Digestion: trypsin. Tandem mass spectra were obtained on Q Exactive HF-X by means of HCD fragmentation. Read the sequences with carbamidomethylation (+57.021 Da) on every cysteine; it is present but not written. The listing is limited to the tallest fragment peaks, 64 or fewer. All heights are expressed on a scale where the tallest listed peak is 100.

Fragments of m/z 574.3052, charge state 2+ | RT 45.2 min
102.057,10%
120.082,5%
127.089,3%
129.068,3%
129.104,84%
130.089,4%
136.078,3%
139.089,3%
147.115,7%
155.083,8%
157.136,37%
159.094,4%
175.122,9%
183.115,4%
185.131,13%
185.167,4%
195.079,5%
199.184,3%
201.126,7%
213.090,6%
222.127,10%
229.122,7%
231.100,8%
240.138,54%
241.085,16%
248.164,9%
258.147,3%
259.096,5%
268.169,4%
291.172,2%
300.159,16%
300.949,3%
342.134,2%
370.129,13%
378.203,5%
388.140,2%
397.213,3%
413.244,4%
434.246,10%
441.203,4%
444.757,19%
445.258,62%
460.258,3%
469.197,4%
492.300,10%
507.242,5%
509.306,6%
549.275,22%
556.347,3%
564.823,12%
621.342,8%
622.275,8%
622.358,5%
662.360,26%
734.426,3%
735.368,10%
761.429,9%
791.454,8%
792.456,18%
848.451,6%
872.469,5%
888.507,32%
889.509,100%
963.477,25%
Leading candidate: AIDLLDESGSK (confidence 0.99)
Molecular formula: C48H82N12O20; Precursor error: +16.6 ppm; Explained intensity: 29%; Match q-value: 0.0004; Residues the ladder does not order: A1-I2, G9-S10
Identified fragments: 102.057 -> imm(E) | 129.104 -> y(1)-18 | 130.089 -> y(1)-17 | 147.115 -> y(1) | 157.136 -> a(2) | 185.131 -> b(2) | 291.172 -> y(3) | 300.159 -> b(3) | 378.203 -> y(4) | 413.244 -> b(4) | 507.242 -> y(5) | 622.275 -> y(6) | 735.368 -> y(7) | 848.451 -> y(8) | 963.477 -> y(9)
Apparently also in the isolation window: EEEVIDWTK, 2+, precursor 574.78. Ions: 248.164 -> y(2) | 259.096 -> b(2) | 388.140 -> b(3) | 434.246 -> y(3) | 549.275 -> y(4) | 662.360 -> y(5) | 761.429 -> y(6)